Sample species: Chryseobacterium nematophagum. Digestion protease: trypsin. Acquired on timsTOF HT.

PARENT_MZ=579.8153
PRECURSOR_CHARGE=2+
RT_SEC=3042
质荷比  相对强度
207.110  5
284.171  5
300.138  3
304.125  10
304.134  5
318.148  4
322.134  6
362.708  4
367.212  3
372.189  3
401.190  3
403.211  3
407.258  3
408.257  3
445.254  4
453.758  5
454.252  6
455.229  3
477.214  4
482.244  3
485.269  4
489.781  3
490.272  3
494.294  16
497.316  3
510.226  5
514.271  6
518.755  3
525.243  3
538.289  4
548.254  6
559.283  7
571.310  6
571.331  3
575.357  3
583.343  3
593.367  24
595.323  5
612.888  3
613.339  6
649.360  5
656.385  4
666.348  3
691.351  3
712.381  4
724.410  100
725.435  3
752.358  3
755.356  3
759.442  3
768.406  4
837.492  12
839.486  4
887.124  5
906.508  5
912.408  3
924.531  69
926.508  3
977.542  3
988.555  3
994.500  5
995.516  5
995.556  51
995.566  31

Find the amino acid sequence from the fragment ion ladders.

Precursor m/z = 579.8153, charge = 2+, neutral mass = 1157.616 Da.

y series, C-terminal end first, starting from the mass of water plus a proton (19.018):
y? 407.258: +388.240 = an unresolved gap
y? 494.294: +87.036 = S
y? 593.367: +99.073 = V
y? 724.410: +131.043 = M
y? 837.492: +113.082 = L/I
y? 924.531: +87.039 = S
y? 995.556: +71.025 = A
Difference between MH+ and the last y ion: 163.07 = Y

b series, N-terminal end first, starting from the mass of a proton (1.007):
b? 322.134: +321.127 = an unresolved gap
b? 752.358: +430.224 = an unresolved gap
MH+ less water exceeds the last b ion by 388.25, corresponding to an unresolved gap

From these steps alone: YASLMVS[gap 388.240]. L = Leu or Ile.

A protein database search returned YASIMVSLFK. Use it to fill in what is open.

LFK accounts for the 388.240 gap (calc. 388.247).
The peptide's calculated mass is 1157.615 Da.

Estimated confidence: almost certain, 99%
Assignments: 407.258 -> y3, 494.294 -> y4, 593.367 -> y5, 724.410 -> y6, 362.708 -> y6^2+, 837.492 -> y7, 924.531 -> y8, 995.556 -> y9, 322.134 -> b3, 752.358 -> b7, 575.357 -> y5-H2O, 906.508 -> y8-H2O, 453.758 -> y8-H2O^2+, 454.252 -> y8-NH3^2+, 977.542 -> y9-H2O, 304.125 -> b3-H2O, 548.254 -> b5-H2O, 994.500 -> b9-H2O, 207.110 -> a2, 571.310 -> parent-NH3^2+, 300.138 -> int(MVS-H2O), 318.148 -> int(MVS)